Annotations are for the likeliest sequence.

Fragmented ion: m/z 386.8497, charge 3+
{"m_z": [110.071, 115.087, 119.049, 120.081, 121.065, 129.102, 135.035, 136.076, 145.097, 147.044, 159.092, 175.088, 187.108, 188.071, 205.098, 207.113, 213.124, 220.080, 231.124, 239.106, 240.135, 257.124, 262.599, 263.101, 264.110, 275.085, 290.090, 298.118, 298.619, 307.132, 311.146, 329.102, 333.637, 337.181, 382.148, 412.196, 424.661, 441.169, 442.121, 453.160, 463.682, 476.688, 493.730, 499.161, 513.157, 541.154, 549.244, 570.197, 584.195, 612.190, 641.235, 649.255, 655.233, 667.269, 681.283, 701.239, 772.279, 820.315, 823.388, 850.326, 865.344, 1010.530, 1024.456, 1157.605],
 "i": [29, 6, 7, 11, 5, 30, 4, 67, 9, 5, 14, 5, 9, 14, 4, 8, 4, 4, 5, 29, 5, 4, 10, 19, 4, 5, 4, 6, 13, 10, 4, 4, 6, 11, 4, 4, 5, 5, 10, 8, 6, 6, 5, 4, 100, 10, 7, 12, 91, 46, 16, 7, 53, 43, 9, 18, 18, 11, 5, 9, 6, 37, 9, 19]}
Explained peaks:
110.071	imm. H
136.076	imm. Y
145.097	a2
159.092	imm. W
205.098	y1
412.196	y6++
493.730	y7++
823.388	y6
Candidate: TAYSEKHHW
Probability: 90%
Lower-ranked matches: none
Formula: C53H71N15O15; Calculated monoisotopic mass: 1157.5254 Da; Bonds covered: 3 of 8; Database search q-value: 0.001; Neutral mass: 1157.527 Da; Order not fixed by the main ion series: T1-A2, S4-H8

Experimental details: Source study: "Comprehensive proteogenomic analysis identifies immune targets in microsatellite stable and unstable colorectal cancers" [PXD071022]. Sampled organism(s): Homo sapiens. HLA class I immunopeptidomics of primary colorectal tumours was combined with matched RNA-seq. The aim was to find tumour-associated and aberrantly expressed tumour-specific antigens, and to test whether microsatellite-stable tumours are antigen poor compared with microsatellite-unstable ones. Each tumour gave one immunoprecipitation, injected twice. Sample details: material: primary tumor tissue (colon); clinical group: colorectal adenocarcinoma; extract: HLA class I peptides (W6/32 immunoprecipitation). Undigested sample; no protease applied. Acquired on Orbitrap Ascend.